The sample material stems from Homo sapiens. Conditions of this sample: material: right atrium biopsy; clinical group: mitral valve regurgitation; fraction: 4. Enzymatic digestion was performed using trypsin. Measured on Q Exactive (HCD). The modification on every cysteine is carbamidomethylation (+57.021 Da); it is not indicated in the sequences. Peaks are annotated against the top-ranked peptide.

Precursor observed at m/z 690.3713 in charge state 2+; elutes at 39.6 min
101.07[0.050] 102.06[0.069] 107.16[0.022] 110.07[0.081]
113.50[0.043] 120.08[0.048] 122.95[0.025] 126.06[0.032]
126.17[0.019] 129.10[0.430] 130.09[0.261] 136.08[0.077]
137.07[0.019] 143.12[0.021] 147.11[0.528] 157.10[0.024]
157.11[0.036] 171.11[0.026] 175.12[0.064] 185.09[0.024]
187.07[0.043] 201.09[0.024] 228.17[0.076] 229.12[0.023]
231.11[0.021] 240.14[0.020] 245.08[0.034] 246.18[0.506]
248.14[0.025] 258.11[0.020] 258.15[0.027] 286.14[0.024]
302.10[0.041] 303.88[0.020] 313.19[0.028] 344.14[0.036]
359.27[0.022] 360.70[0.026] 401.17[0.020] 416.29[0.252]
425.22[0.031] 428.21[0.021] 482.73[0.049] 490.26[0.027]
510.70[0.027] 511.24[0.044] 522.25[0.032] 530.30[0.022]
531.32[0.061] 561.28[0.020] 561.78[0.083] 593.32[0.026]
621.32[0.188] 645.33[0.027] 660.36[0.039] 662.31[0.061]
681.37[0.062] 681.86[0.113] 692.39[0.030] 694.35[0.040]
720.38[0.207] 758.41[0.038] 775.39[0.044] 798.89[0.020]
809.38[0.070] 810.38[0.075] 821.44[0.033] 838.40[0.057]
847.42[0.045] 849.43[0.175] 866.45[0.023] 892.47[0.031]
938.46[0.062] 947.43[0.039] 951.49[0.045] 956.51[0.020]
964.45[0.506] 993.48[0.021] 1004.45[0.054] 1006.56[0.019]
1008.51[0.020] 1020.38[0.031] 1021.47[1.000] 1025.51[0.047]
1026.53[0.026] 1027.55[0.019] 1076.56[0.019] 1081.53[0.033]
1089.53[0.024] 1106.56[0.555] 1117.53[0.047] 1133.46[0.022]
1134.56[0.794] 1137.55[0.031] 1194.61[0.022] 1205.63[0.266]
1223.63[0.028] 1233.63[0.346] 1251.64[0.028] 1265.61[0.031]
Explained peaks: y1+ +K at 147.11, y2+ +V at 246.18, y3+ +I at 359.27, y4+ +G at 416.29, y5+ +D at 531.32, y6+ +Q[Deamidated] at 660.36, y10+ at 1076.56, y11+ +F at 1223.63, b4+ at 522.25, b5+ +V at 621.32, b6+ +V at 720.38, b6++ at 360.70, b7+ +Q[Deamidated] at 849.43, b7++ at 425.22, b8+ +D at 964.45, b8++ at 482.73, b9+ +G at 1021.47, b9++ at 511.24, b10+ +I at 1134.56, b11+ +V at 1233.63, y1-H2O+ at 129.10, y1-NH3+ at 130.09, y2-H2O+ at 228.17, b8-NH3+ at 947.43, b9-NH3+ at 1004.45, b10-NH3+ at 1117.53, a5+ at 593.32, a6+ at 692.39, a9+ at 993.48, a10+ at 1106.56, a11+ at 1205.63, precursor-H2O++ at 681.37, precursor-NH3++ at 681.86, internal-GI-CO at 143.12, internal-GI at 171.11, internal-VQ[Deamidated] at 229.12, internal-Q[Deamidated]D at 245.08, internal-DGI at 286.14, internal-Q[Deamidated]DG at 302.10, internal-VQ[Deamidated]D at 344.14, internal-VQ[Deamidated]DG at 401.17, Imm-F at 120.08
Best match: RFSMVVQ[Deamidated]DGIVK
Conf.: near certain, 99%
Other candidates: nothing close
Modifications: deamidation on Q7; Formula: C61H102N16O18S; Monoisotopic mass: 1378.7279 Da; Error: +0.1 ppm; Explained intensity: 78%; Bond coverage: 10 of 11; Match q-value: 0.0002; Organism: Homo sapiens; Observed mass: 1378.728 Da